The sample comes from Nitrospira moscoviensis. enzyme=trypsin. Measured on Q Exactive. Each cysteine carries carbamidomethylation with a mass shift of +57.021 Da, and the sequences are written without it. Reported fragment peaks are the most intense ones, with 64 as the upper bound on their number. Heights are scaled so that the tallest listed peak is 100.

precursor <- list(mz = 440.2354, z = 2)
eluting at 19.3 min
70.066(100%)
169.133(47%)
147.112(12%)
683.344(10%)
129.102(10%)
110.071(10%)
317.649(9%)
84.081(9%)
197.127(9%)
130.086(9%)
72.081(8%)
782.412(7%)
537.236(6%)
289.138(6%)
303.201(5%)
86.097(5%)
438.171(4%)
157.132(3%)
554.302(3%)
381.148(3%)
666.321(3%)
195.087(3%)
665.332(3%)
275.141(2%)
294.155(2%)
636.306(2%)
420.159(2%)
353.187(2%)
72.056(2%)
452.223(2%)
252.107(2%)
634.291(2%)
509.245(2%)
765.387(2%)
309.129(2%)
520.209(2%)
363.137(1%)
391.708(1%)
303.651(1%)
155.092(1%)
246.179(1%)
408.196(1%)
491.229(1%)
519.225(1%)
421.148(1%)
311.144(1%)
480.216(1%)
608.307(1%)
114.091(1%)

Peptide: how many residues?
The peptide has 8 residues.

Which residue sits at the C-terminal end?
Lysine, K.

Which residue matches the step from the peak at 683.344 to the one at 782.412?
The interval measures 99.068 and matches valine (V), residue mass 99.068.

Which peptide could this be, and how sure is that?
{"PVENHGVK": "99%"}

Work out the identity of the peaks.
Imm-P = 70.07 | Imm-V = 72.08 | Imm-K-NH3 = 84.08 | Imm-H = 110.07 | y1-H2O+ = 129.10 | y1-NH3+ = 130.09 | y1+ = 147.11 | a2+ = 169.13 | internal HG = 195.09 | b2+ = 197.13 | y2+ = 246.18 | internal NH = 252.11 | b5++ = 289.14 | internal HGV = 294.16 | y3+ = 303.20 | internal NHG = 309.13 | b6++ = 317.65 | internal ENH-H2O = 363.14 | internal ENH = 381.15 | y7++ = 391.71 | internal NHGV = 408.20 | internal ENHG = 438.17 | internal VENH = 480.22 | y5+ = 554.30 | b6+ = 634.29 | y6-H2O+ = 665.33 | y6-NH3+ = 666.32 | y6+ = 683.34 | y7-NH3+ = 765.39 | y7+ = 782.41

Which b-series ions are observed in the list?
b2, b5 and b6.

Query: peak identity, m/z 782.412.
That's y7+ at m/z 782.412, in other words the last 7 residues (VENHGVK), charge 1+.

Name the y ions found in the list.
y1, y2, y3, y5, y6 and y7.

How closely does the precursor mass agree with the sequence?
The m/z calculates to 440.2378, so the error is -5.4 ppm.